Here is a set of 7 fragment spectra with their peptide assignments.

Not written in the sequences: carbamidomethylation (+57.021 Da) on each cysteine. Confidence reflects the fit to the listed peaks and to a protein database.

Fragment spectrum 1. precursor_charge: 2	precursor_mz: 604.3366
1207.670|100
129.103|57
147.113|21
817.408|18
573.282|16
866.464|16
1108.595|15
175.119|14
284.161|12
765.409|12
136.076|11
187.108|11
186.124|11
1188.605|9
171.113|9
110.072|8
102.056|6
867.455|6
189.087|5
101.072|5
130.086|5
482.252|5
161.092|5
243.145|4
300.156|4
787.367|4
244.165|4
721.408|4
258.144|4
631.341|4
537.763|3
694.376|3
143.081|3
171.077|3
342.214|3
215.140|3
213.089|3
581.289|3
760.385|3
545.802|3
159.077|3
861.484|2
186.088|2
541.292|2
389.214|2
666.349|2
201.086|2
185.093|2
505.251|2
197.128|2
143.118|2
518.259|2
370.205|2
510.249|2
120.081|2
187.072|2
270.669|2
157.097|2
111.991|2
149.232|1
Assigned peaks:
  147.113 y1
  510.249 y4
  581.289 y5
  694.376 y6
  765.409 y7
  866.464 y8
  1108.595 y11
  157.097 b2
  342.214 b4
  861.484 b9
  130.086 y1-NH3
  258.144 y2-H2O
  545.802 y11-H2O 2+
  129.103 a2
  186.124 a3
  1207.670 precursor
  243.145 internal-GGK
  102.056 imm(E)
  136.076 imm(Y)
Peptide call: VGGKTAIAYAEK
Est. probability: 0.99
Could also be: none in contention
Formula: C54H90N14O17; Monoisotopic mass: 1206.6608 Da; Precursor error: -1.8 ppm; Taxon: Trypanosoma brucei; Measured neutral mass: 1206.659 Da; Residues the ladder does not order: G3-K4, A10-E11

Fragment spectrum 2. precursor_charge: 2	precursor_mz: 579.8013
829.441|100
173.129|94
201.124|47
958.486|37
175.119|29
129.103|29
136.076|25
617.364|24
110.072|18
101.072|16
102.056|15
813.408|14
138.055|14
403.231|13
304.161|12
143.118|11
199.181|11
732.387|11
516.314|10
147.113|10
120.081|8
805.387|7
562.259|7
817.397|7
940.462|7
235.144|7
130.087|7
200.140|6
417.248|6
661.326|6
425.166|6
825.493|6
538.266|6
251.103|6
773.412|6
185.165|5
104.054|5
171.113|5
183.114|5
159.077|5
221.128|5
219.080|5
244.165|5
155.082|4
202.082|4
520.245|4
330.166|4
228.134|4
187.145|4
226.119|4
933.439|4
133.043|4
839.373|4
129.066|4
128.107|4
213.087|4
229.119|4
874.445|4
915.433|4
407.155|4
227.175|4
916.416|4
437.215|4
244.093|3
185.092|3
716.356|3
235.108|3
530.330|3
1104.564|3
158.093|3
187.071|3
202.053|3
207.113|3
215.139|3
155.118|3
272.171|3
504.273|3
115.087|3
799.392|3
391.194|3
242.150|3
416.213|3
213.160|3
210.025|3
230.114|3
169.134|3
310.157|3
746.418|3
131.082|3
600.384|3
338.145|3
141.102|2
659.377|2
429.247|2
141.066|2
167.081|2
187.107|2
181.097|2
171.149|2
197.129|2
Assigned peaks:
  175.119 y1
  304.161 y2
  403.231 y3
  516.314 y4
  617.364 y5
  732.387 y6
  829.441 y7
  958.486 y8
  201.124 b2
  330.166 b3
  158.093 y1-NH3
  183.114 b2-H2O
  173.129 a2
  185.092 internal-PD-CO
  185.165 internal-LV-CO
  187.145 internal-TL-CO
  197.129 internal-TL-H2O
  213.087 internal-PD
  213.160 internal-LV
  215.139 internal-TL
  229.119 internal-VE
  102.056 imm(E)
Peptide call: TVEPDTLVER
Est. probability: 0.99
Could also be: none in contention
Formula: C49H83N13O19; Monoisotopic mass: 1157.5928 Da; Precursor error: -4.1 ppm; Taxon: Trypanosoma brucei; Measured neutral mass: 1157.588 Da; Residues the ladder does not order: T1-V2

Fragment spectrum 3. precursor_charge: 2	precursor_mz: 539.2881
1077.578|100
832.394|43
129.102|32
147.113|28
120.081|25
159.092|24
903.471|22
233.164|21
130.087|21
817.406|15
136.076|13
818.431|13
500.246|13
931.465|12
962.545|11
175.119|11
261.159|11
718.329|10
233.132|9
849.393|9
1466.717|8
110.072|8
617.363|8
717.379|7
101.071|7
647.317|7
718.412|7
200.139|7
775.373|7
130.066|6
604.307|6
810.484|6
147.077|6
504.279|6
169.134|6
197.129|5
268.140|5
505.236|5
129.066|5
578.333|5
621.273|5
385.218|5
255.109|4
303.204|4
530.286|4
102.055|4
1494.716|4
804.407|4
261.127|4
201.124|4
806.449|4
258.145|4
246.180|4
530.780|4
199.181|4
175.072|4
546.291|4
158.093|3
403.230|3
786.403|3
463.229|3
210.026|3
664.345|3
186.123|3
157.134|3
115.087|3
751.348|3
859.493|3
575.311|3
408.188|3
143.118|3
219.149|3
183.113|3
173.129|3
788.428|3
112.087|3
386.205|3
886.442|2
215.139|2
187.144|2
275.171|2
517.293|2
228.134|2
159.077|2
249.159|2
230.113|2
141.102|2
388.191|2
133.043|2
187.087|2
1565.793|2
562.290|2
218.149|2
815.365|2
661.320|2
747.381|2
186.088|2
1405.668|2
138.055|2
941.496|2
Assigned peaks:
  147.113 y1
  246.180 y2
  303.204 y3
  578.333 y5
  806.449 y7
  962.545 y8
  385.218 b3
  500.246 b4
  647.317 b5
  775.373 b6
  388.191 b6 2+
  832.394 b7
  931.465 b8
  129.102 y1-H2O
  130.087 y1-NH3
  788.428 y7-H2O
  255.109 b2-NH3
  815.365 b7-NH3
  408.188 b7-NH3 2+
  747.381 a6
  804.407 a7
  903.471 a8
  530.286 precursor-H2O 2+
  530.780 precursor-NH3 2+
  1077.578 precursor
  101.071 imm(Q)
  112.087 imm(R-NH3)
  120.081 imm(F)
Peptide call: DRLDFQGVK
Est. probability: 0.99
Could also be: none in contention
Formula: C47H76N14O15; Monoisotopic mass: 1076.5615 Da; Precursor error: +0.2 ppm; Taxon: Trypanosoma brucei; Measured neutral mass: 1076.562 Da; Residues the ladder does not order: none

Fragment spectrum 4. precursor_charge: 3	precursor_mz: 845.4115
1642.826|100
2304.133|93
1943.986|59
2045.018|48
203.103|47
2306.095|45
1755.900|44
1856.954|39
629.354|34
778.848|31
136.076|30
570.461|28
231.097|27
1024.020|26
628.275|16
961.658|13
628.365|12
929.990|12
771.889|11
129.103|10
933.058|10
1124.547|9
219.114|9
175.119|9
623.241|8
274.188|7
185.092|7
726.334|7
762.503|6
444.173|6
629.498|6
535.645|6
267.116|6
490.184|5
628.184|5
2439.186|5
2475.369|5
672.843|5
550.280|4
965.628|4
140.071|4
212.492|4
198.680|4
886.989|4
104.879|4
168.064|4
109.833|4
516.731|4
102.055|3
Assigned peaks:
  175.119 y1
  550.280 y10 2+
  1642.826 y15
  1755.900 y16
  1856.954 y17
  1943.986 y18
  2045.018 y19
  2304.133 y22
  231.097 b2
  490.184 b5
  203.103 a2
  102.055 imm(E)
  136.076 imm(Y)
Peptide call: TEGSDTSTITSQQVGGREPAPPYR
Est. probability: 0.90
Could also be: none in contention
Formula: C105H168N32O41; Monoisotopic mass: 2533.2045 Da; Precursor error: +3.2 ppm; Taxon: Trypanosoma brucei; Measured neutral mass: 2533.213 Da; Residues the ladder does not order: T1-E2, G3-D5, T10-V14, G15-Y23

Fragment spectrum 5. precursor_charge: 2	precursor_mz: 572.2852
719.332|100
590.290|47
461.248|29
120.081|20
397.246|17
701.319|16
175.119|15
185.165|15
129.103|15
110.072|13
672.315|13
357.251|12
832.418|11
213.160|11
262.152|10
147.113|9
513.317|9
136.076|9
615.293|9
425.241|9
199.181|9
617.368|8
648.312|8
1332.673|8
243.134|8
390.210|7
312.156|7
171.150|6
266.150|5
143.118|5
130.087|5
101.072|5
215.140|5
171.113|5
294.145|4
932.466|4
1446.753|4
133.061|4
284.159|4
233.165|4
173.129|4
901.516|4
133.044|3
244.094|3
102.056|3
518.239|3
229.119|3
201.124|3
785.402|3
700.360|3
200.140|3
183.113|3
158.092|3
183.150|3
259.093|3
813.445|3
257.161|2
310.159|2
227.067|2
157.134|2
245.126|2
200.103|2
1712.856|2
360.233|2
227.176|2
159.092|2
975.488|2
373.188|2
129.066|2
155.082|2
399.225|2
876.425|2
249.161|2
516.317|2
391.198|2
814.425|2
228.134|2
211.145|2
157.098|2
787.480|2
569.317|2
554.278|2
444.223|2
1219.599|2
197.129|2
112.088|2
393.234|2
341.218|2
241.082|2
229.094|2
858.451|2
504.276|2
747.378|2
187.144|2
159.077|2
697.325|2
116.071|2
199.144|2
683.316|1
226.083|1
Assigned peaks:
  175.119 y1
  262.152 y2
  390.210 y3
  461.248 y4
  590.290 y5
  719.332 y6
  832.418 y7
  312.156 b3
  425.241 b4
  554.278 b5
  158.092 y1-NH3
  245.126 y2-NH3
  373.188 y3-NH3
  444.223 y4-NH3
  701.319 y6-H2O
  294.145 b3-H2O
  284.159 a3
  397.246 a4
  173.129 internal-SL-CO
  183.113 internal-SL-H2O
  199.181 internal-LI-CO
  200.103 internal-AQ
  201.124 internal-SL
  215.140 internal-IE-CO
  227.176 internal-LI
  241.082 internal-EE-H2O
  243.134 internal-IE
  259.093 internal-EE
  101.072 imm(Q)
  102.056 imm(E)
  112.088 imm(R-NH3)
Peptide call: (pyro)-QSLIEEAQSR
Est. probability: 0.99
Could also be: none in contention
Formula: C47H78N14O19; Monoisotopic mass: 1142.5568 Da; Precursor error: -0.8 ppm; Taxon: Trypanosoma brucei; Measured neutral mass: 1142.556 Da; Residues the ladder does not order: Q1-L3

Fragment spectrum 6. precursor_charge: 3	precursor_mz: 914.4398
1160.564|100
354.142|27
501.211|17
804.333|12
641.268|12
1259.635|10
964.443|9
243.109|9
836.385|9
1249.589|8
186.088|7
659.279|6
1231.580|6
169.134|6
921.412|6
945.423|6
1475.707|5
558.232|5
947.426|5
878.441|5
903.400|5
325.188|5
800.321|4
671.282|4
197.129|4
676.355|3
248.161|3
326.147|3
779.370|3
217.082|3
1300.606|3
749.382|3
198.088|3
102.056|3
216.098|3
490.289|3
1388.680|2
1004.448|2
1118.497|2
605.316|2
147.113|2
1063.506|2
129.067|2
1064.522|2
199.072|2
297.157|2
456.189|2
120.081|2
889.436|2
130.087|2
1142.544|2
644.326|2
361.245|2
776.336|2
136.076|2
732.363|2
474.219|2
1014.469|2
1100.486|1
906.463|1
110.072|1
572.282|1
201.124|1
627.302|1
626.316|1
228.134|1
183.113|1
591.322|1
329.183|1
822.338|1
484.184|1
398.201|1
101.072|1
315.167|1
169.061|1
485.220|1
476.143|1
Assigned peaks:
  147.113 y1
  248.161 y2
  361.245 y3
  490.289 y4
  605.316 y5
  676.355 y6
  836.385 y7
  964.443 y8
  1063.506 y9
  1160.564 y10
  1259.635 y11
  1388.680 y12
  1475.707 y13
  186.088 b2
  243.109 b3
  130.087 y1-NH3
  1142.544 y10-H2O
  169.061 b2-NH3
  354.142 b4-NH3
  501.211 b5-NH3
  558.232 b6-NH3
  659.279 b7-NH3
  822.338 b8-NH3
  921.412 b9-NH3
  1249.589 b12-NH3
  101.072 a1
  169.134 internal-VP-CO
  183.113 internal-VT-H2O
  197.129 internal-VP
  198.088 internal-TN-H2O
  199.072 internal-SE-H2O
  201.124 internal-VT
  216.098 internal-TN
  217.082 internal-SE
  228.134 internal-NL
  297.157 internal-VTN-H2O
  315.167 internal-VTN
  325.188 internal-PVQ
  329.183 internal-TNL
  476.143 internal-CADE
  485.220 internal-PVQC
  671.282 internal-PVQCAD
  102.056 imm(E)
  120.081 imm(F)
  136.076 imm(Y)
Peptide call: QGGQFGTYVTNLSEVPVQCADEITK
Est. probability: 0.99
Could also be: none in contention
Formula: C118H185N31O42S; Monoisotopic mass: 2740.3014 Da; Precursor error: -1.4 ppm; Taxon: Trypanosoma brucei; Measured neutral mass: 2740.298 Da; Residues the ladder does not order: Q1-G2, Q4-L12

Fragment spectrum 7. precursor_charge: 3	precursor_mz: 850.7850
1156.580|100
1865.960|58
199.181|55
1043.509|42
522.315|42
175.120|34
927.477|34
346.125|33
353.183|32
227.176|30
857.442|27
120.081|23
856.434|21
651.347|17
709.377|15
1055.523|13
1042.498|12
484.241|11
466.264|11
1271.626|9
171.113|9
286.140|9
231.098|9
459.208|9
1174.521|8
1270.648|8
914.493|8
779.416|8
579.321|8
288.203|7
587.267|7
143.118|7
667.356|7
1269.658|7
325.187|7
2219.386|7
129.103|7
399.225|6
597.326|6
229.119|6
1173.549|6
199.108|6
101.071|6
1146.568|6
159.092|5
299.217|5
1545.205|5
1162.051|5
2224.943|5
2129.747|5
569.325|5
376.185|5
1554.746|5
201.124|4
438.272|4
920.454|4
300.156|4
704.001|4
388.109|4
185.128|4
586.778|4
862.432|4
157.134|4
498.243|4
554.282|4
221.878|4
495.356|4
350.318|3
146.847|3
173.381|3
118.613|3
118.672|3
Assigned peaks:
  175.120 y1
  288.203 y2
  522.315 y4
  651.347 y5
  779.416 y6
  1055.523 y8
  1156.580 y9
  1269.658 y10
  1865.960 y16
  227.176 b2
  554.282 b5-H2O
  667.356 b6-H2O
  199.181 a2
  143.118 internal-LG-CO
  171.113 internal-LG
  199.108 internal-PT
  201.124 internal-DI-CO
  229.119 internal-DI
  231.098 internal-TE
  286.140 internal-LGD
  346.125 internal-TED
  399.225 internal-LGDI
  459.208 internal-LTED
  484.241 internal-PTLGD
  597.326 internal-PTLGDI
  101.071 imm(Q)
  120.081 imm(F)
Peptide call: LLTEDIPTLGDIITEFQEPHLR
Est. probability: 0.90
Could also be: none in contention
Formula: C115H184N28O37; Monoisotopic mass: 2549.3377 Da; Precursor error: -1.8 ppm; Taxon: Trypanosoma brucei; Measured neutral mass: 2549.333 Da; Residues the ladder does not order: T3-I6, P7-I12, E15-F16, P19-H20

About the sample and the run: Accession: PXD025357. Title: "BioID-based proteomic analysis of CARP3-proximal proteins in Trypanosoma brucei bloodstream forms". This sample is of Trypanosoma brucei origin. Peptides were generated by digestion with trypsin. Acquired on Q Exactive. Fragments with a clear isotope pattern were recalculated as singly charged ions.